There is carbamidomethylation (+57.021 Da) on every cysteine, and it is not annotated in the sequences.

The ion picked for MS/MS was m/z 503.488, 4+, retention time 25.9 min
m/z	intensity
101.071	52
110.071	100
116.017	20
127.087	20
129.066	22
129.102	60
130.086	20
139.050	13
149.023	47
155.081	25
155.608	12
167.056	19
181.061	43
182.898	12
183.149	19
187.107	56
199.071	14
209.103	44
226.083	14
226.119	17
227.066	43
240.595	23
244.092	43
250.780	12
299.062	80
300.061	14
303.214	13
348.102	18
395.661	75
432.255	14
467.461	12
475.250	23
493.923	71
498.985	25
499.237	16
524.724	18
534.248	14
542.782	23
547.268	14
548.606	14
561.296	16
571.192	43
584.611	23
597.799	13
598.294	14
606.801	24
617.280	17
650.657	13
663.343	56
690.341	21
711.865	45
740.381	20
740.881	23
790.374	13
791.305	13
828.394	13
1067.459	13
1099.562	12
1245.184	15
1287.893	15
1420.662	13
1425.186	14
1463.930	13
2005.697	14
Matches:
- QDQCGPLEKQHEEERK, 0.99
Calculated monoisotopic mass: 2009.9225 Da; Share of listed intensity explained: 48%; Backbone bonds with an ion: 10 of 15; Protein match: Lipocalin/cytosolic fatty-acid binding domain-containing protein (LOC100050100, A0A9L0RPN5); Taxon: Equus caballus; Observed mass: 2009.923 Da; Order taken from the database: Q1-D2, E8-H11, R15-K16
Annotated peaks: y2 303.21; y3 432.26; y4 561.30; y5 690.34; y9²⁺ 606.80; y10²⁺ 663.34; y11²⁺ 711.87; y12²⁺ 740.38; y12³⁺ 493.92; y13³⁺ 547.27; b2 244.09; y1-H2O 129.10; y1-NH3 130.09; y9-H2O²⁺ 597.80; y9-NH3²⁺ 598.29; b2-H2O 226.08; b2-NH3 227.07; b5-H2O 571.19; a1 101.07; parent-H2O⁴⁺ 498.99; GP-CO internal 127.09; GP internal 155.08; immonium H 110.07; parent-H2O⁴⁺ iso1 499.24; y12²⁺ iso1 740.88

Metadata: Species of origin: Equus caballus. Sample conditions: material: pregnant mare serum gonadotropin product; product: company D. Protease for the digest: trypsin. Mass spectrometer: Q Exactive.